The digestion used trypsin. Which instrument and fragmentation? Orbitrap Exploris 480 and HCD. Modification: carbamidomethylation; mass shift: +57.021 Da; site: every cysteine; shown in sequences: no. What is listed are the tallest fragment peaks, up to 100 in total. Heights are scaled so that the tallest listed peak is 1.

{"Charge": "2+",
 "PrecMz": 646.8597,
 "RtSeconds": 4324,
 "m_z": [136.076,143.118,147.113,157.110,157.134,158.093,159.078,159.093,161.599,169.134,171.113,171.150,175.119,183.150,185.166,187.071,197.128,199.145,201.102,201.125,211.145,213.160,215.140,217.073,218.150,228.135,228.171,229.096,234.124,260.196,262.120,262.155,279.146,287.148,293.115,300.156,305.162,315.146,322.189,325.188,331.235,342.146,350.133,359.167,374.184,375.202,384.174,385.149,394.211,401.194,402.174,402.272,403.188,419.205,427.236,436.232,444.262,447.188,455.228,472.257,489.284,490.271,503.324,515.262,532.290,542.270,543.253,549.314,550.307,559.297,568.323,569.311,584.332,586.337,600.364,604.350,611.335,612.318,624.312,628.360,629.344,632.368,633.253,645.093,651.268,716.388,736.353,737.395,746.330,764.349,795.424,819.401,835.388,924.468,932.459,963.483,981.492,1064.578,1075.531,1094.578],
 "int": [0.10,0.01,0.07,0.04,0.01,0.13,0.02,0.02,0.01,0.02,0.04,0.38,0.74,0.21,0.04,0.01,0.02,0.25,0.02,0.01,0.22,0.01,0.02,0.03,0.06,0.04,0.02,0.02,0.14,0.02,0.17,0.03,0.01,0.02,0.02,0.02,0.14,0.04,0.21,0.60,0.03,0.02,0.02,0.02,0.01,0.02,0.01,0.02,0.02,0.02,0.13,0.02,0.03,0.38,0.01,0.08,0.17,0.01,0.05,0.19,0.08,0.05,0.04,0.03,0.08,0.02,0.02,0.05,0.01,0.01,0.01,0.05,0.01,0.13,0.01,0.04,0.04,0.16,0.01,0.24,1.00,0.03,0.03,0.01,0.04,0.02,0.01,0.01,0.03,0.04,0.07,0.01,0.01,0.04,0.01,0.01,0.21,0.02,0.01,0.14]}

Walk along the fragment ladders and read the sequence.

Precursor neutral mass is 1291.705 Da (m/z 646.8597, charge state 2+).

y fragments, read from the C-terminus, starting with one water and one proton (19.018):
y1 147.113: +128.095 = K
y2 218.150: +71.037 = A
y3 331.235: +113.085 = L/I
y4 402.272: +71.037 = A
y5 503.324: +101.052 = T
y6 632.368: +129.044 = E
y7 795.424: +163.056 = Y
y8 924.468: +129.044 = E
y9 981.492: +57.024 = G
y10 1094.578: +113.086 = L/I
Going from the last y ion to the whole peptide (MH+): 198.13 = tentatively V + V

What the steps support is [gap 198.13]LGEYETALAK; they leave the rest open. Read L as L or I.

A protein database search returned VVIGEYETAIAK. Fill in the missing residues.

Gap 198.13 -> VV (198.137)
The peptide's calculated mass is 1291.702 Da.

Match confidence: very strong, 99%
Peak annotations: 136.076 -> Y immonium; 147.113 -> y1+; 171.150 -> a2+; 199.145 -> b2+; 201.125 -> y2-NH3+; 218.150 -> y2+; 331.235 -> y3+; 402.272 -> y4+; 503.324 -> y5+; 632.368 -> y6+; 795.424 -> y7+; 924.468 -> y8+; 963.483 -> y9-H2O+; 981.492 -> y9+; 1094.578 -> y10+